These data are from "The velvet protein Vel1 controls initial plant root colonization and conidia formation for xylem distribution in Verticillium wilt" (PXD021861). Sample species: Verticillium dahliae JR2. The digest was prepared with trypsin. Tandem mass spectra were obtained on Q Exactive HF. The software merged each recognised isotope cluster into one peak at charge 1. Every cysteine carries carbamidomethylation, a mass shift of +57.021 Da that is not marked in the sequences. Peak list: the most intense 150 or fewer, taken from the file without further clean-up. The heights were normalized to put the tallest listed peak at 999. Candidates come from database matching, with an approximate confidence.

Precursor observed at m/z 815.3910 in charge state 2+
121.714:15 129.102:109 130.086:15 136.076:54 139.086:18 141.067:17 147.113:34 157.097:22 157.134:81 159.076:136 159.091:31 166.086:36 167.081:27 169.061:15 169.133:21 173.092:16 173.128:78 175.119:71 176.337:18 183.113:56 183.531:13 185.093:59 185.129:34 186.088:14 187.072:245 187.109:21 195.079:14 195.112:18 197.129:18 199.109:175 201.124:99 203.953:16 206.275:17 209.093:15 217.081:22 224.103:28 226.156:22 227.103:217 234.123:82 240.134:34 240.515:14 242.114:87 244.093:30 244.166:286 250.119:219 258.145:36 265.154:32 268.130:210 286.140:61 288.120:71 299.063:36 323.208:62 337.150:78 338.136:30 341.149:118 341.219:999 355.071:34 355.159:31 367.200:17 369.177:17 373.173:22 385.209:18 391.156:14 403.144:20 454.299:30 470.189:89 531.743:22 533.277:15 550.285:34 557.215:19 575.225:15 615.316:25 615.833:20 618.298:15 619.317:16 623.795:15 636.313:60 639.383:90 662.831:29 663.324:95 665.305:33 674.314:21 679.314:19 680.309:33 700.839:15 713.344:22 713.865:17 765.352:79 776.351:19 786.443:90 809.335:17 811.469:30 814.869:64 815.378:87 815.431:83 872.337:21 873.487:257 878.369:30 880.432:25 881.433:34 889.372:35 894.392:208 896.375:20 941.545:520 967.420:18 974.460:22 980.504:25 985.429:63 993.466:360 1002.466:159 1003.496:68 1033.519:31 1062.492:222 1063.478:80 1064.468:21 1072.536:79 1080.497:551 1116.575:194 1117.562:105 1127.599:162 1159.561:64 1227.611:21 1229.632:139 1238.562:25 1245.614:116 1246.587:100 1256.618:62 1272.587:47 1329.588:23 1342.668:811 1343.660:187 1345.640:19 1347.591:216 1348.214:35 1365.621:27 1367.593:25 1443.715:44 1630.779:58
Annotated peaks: 147.113 (y1), 244.166 (y2), 341.219 (y3), 454.299 (y4), 639.383 (y6), 873.487 (y8), 1116.575 (y10), 1245.614 (y11), 1342.668 (y12), 1443.715 (y13), 187.072 (b2), 288.120 (b3), 129.102 (y1-18), 130.086 (y1-17), 226.156 (y2-18), 323.208 (y3-18), 1227.611 (y11-18), 662.831 (y12-18^2), 663.324 (y12-17^2), 169.061 (b2-18), 159.076 (a2), 341.149 (internal-PEN), 470.189 (internal-PENE), 1343.660 (y12 isotope)
Best match: DATPENESFANLPPK - 0.99
PTMs: none
Elemental formula: C71H108N18O26
Calculated monoisotopic mass: 1628.7682 Da
Precursor error: -0.5 ppm
Share of listed intensity explained: 37%
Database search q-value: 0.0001
Protein match: aldehyde dehydrogenase (NAD(+)) (BJF96_g5385, A0AA45ALE7)
Organism: Verticillium dahliae
Order not fixed by the main ion series: D1-A2, N6-E7, S8-F9, A10-N11